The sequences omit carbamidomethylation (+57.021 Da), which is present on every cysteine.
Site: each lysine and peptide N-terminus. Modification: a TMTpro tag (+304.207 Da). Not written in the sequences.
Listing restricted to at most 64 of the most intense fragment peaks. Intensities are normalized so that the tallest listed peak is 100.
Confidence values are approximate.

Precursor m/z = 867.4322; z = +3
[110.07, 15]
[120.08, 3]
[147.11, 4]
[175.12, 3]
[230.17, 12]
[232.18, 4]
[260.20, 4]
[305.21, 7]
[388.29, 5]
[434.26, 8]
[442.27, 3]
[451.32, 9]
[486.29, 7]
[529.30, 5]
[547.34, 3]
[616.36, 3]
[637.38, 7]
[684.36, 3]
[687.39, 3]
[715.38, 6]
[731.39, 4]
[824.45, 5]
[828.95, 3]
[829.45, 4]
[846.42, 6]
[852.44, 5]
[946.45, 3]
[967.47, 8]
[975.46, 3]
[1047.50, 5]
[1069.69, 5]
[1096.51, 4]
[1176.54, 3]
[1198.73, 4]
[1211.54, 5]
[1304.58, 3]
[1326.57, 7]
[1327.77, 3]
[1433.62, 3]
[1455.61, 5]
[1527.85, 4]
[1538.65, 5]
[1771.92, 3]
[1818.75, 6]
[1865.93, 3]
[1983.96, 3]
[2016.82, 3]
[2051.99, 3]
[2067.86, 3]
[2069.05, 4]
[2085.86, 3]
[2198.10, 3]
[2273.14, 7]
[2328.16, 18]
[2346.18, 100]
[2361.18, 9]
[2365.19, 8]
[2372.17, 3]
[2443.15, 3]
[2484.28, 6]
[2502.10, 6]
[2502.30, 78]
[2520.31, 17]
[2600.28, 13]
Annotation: {"y1 +K": 451.32, "y3 +GE": 637.38, "y4 +K": 1069.69, "y5 +E": 1198.73, "y6 +E": 1327.77, "y8 +AE": 1527.85, "y9++ +E": 828.95, "y10 +D": 1771.92, "b1 +E": 434.26, "b2 +I": 547.34, "y13-H3PO4": 2069.05, "b3-H3PO4": 616.36, "b4-H3PO4": 731.39, "b5-H3PO4": 846.42, "b6-H3PO4": 975.46, "b9-H3PO4": 1304.58, "b10-H3PO4": 1433.62, "b11-H3PO4": 1865.93, "b13-H3PO4": 2051.99, "parent": 2600.28, "intact tag": 305.21}
Leading candidate: EIS[+79.9663]DDEAEEEKGEK
Reliability: firm
Could also be: n/a
Modified residues: phosphorylation on S3 | Molecular formula: C88[13C]21H178N19[15N]6O44P | Calculated monoisotopic mass: 2599.2724 Da | Order not shown by the fragments: S3-D4, A7-E8, G12-E13

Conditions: The biological source of the sample is Rattus norvegicus. Sample details: material: hippocampus; time: young adult (8 weeks old at start); extract: phosphopeptide enrichment; tmt mix: ethanol gavage and water gavage rats; fraction: 3. Digestion of the proteins employed trypsin. Acquisition was done on Q Exactive HF.